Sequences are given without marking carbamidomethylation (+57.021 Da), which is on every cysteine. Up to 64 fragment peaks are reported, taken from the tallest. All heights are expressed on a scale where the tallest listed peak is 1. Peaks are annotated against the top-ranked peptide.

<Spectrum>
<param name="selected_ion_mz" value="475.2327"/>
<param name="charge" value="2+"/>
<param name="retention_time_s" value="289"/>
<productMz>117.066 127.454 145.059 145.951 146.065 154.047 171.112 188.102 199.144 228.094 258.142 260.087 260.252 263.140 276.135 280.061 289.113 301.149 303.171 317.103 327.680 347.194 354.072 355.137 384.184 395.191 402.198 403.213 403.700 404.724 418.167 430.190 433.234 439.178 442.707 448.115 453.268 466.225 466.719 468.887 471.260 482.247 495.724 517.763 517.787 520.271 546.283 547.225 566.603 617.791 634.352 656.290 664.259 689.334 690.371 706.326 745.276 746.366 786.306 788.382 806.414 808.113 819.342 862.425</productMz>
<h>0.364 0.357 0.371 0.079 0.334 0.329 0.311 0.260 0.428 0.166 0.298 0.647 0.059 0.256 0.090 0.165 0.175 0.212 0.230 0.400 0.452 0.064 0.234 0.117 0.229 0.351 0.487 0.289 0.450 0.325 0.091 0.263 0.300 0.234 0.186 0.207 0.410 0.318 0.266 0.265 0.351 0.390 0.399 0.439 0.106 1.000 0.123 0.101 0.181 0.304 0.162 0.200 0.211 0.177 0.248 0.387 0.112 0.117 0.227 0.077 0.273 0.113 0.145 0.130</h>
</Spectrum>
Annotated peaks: 433.234 [y4], 520.271 [y5], 690.371 [y7], 403.213 [y8++], 862.425 [y9], 145.059 [b2], 260.087 [b3], 317.103 [b4], 430.190 [b5], 258.142 [y2-NH3], 788.382 [y8-NH3], 786.306 [b9-NH3], 117.066 [a2], 289.113 [a4], 402.198 [a5], 466.225 [prec-H2O++], 466.719 [prec-NH3++]
Leading candidate: SGDGLSGTQK (very strong, 99%)
Formula: C37H64N12O17; Bond coverage: 6 of 9; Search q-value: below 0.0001; Protein's organism: Homo sapiens; Order not fixed by the main ion series: G7-K10

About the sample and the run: Material from Homo sapiens was analysed. Sample details: strain: HepaRG; material: differentiated HepaRG cells. Cleaved with trypsin. Spectrometer: 6550 iFunnel Q-TOF LC/MS.